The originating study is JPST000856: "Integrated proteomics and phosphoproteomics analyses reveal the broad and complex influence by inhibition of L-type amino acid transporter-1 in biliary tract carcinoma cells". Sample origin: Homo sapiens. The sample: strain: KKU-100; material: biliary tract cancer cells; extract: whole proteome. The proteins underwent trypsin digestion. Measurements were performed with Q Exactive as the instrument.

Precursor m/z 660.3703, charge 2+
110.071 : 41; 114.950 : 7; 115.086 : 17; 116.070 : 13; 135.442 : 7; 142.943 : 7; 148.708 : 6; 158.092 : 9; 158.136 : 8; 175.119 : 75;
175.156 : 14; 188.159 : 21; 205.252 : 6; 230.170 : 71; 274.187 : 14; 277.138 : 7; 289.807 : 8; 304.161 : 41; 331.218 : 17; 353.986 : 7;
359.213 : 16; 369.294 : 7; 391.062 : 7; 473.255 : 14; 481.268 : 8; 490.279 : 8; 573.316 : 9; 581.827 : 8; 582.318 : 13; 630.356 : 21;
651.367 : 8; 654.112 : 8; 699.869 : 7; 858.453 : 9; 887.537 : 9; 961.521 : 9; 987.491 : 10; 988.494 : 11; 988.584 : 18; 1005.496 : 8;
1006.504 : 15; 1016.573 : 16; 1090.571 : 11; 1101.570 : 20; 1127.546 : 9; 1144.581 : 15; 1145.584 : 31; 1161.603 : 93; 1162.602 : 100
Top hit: (tmt)-ENK(tmt)GEER
Certainty: 90%
Lower-ranked matches: none
Mods: a TMT 6/10/11-plex tag on the N-terminus and a TMT 6/10/11-plex tag on K3
Chemical formula: C49[13C]8H96N14[15N]2O19
Monoisotopic mass: 1318.7247 Da
Share of listed intensity explained: 35%
Bond coverage: 5 of 6
Protein match: Hexokinase-2 (HK2, P52789)
Protein's organism: Homo sapiens
Ion assignments: y1-NH3 158.092 | y1 175.119 | whole tag 230.170 | y2 304.161 | a1 331.218 | b1 359.213 | b2 473.255 | y6++ 481.268 | b6++ 573.316 | precursor-H2O++ 651.367 | b4 887.537 | y6 961.521 | a5 988.584 | b5 1016.573